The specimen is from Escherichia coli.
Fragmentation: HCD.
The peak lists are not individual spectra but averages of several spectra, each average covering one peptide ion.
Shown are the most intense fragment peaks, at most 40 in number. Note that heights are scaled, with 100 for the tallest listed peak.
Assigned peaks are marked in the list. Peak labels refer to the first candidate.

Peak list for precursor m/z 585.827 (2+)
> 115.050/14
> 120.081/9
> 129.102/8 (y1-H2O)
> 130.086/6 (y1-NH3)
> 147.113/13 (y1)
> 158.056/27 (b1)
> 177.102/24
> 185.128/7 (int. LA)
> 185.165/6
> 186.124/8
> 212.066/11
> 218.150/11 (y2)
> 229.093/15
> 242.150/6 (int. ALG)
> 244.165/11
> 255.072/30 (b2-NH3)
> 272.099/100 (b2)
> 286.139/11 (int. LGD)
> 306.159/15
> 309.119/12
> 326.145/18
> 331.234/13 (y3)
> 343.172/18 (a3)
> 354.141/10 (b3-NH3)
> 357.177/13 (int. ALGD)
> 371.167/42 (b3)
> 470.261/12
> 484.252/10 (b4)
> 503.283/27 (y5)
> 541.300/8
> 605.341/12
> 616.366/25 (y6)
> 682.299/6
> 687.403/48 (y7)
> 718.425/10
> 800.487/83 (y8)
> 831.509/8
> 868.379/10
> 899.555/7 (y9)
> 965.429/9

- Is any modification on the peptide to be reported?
  Yes, the peptide is modified: carbamylation on the N-terminus.

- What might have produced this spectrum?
  (carb)-NNVLALGDLAK
Reliability: confident, 99%

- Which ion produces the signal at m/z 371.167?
  That's b3 at m/z 371.167, in other words the first 3 residues (NNV), charge 1+.

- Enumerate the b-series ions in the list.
  b1, b2, b3 and b4.

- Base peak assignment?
  Ion b2 is the peak at m/z 272.099: the first 2 residues (NN), charge 1+.

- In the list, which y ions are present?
  y1, y2, y3, y5, y6, y7, y8 and y9.